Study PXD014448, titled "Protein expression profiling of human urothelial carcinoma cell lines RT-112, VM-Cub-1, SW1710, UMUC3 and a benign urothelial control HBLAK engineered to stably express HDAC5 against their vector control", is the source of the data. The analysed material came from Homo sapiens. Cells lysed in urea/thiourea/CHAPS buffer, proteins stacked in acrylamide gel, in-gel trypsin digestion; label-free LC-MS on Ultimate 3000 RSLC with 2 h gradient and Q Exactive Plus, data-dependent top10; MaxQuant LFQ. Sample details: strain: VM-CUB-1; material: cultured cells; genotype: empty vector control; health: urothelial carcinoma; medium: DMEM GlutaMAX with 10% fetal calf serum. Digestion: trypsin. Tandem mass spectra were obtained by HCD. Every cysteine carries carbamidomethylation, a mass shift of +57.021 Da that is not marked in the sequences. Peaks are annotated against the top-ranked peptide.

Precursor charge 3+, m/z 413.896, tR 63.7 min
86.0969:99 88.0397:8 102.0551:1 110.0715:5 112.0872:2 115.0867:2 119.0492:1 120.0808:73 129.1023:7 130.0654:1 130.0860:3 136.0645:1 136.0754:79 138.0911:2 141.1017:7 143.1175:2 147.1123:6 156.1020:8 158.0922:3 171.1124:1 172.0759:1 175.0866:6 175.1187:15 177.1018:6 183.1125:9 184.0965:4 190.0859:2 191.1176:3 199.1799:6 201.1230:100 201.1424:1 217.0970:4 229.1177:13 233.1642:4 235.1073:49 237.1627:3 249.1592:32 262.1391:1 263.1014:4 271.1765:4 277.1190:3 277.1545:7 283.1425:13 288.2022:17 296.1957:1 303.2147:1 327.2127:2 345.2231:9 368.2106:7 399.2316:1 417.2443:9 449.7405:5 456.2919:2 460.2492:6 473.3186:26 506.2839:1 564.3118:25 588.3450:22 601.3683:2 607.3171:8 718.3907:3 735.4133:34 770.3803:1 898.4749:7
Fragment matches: 147.1123 is y1 +K, 303.2147 is y2 +R, 473.3186 is y4 +GL, 237.1627 is y4^2, 588.3450 is y5 +D, 735.4133 is y6 +F, 368.2106 is y6^2, 898.4749 is y7 +Y, 449.7405 is y7^2, 506.2839 is y8^2 +L, 229.1177 is b2 +DL, 129.1023 is y1-H2O, 130.0860 is y1-NH3, 456.2919 is y4-NH3, 718.3907 is y6-NH3, 88.0397 is a1, 201.1230 is a2, 143.1175 is int. GL-CO, 171.1124 is int. GL, 235.1073 is int. FD-CO, 249.1592 is int. LY-CO, 263.1014 is int. FD, 277.1545 is int. LY, 327.2127 is int. GLR, 86.0969 is imm. L/I, 112.0872 is imm. R-NH3, 120.0808 is imm. F, 136.0754 is imm. Y
Match: DLLYFDGLRK
P(correct): 99%
Chemical formula: C58H90N14O16 | Explained intensity: 76% | Bond coverage: 7 of 9 | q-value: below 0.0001 | Taxon: Homo sapiens | Measured neutral mass: 1238.666 Da | Order not shown by the fragments: D1-L2, G7-L8